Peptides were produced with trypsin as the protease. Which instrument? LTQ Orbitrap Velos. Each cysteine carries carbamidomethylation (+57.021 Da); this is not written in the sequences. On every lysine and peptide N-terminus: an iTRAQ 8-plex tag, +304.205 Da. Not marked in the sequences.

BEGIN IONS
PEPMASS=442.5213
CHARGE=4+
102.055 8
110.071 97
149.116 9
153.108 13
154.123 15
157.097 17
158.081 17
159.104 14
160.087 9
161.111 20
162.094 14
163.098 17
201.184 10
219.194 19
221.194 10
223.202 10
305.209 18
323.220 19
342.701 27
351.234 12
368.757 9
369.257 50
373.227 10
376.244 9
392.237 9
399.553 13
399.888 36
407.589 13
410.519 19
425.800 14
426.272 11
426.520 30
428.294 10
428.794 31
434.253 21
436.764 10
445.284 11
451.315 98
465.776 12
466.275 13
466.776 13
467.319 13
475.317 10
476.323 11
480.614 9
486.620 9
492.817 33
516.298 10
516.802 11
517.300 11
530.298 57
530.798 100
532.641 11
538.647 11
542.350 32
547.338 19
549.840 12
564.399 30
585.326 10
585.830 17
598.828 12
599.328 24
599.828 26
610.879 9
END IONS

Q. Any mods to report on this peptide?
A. Yes, the peptide is modified: oxidation on M4 and oxidation on M6.

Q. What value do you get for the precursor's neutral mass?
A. Using (m/z − 1.00728) × 4, the mass is 1766.056 Da.

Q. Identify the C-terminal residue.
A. Lysine (K).

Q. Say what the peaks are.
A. 451.315 (y1 +K), 369.257 (b1++ +K), 425.800 (b2++ +I), 476.323 (b3++ +T), 549.840 (b4++ +M(ox)), 467.319 (b3-H2O++), 426.520 (parent-CH4SO++++), 305.209 (intact tag)

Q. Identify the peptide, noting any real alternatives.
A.
1) KITM(ox)AM(ox)K - 98%

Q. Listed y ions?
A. y1.

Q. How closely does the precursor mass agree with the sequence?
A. Calc. m/z 442.5213, error -0.1 ppm.